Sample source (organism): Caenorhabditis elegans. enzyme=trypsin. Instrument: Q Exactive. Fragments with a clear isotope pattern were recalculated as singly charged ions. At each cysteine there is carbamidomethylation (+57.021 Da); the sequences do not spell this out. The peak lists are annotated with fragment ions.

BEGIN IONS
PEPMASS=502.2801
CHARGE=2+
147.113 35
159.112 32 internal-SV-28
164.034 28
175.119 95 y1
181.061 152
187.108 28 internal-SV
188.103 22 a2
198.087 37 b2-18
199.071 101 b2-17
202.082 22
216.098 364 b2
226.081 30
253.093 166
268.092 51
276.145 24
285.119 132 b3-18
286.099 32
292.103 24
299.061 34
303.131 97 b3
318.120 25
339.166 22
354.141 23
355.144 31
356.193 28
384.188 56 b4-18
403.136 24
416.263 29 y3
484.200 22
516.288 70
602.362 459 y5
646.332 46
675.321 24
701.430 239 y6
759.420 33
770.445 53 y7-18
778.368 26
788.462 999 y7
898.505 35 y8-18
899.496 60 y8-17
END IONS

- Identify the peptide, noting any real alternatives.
  SQSVVSQIR [near certain, 99%]